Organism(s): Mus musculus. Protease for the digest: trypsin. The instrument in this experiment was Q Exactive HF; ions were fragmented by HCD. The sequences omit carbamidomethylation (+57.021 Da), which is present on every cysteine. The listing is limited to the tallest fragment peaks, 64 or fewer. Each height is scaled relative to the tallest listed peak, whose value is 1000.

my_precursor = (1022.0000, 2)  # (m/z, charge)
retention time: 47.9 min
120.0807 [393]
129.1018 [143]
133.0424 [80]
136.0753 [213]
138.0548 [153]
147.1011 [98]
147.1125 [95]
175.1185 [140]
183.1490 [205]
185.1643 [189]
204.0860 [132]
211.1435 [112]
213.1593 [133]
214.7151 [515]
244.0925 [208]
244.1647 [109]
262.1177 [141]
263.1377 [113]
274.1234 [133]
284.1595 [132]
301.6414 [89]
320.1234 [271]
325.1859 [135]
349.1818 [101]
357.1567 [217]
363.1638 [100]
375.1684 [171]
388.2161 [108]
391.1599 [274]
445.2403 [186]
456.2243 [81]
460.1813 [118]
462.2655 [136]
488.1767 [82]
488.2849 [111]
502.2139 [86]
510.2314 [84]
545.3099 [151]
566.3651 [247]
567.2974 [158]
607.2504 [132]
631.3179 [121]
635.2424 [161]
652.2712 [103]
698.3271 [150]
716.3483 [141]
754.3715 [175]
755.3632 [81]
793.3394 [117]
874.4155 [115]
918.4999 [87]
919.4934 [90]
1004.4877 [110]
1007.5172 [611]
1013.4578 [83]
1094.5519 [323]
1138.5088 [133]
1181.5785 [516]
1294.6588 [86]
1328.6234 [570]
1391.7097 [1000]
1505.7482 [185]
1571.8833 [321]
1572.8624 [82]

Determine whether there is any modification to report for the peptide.
No, there is none to report.

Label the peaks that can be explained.
y13 1391.7097
y9 1007.5172
y11 1181.5785
immonium F 120.0807
y10 1094.5519
b4 391.1599
b3 320.1234
immonium Y 136.0753
internal DGA 244.0925
internal PI-CO 183.1490
y4-NH3 445.2403
y14 1505.7482
y6 754.3715
b6-NH3 635.2424
internal FN 262.1177
y1 175.1185
y4 462.2655
internal NPI 325.1859
internal VY 263.1377
internal PI 211.1435
b6 652.2712
y3 349.1818
a4 363.1638
y12 1294.6588

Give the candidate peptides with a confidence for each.
FDGAFNPISSPGVYELSSR
Assignment confidence: 99%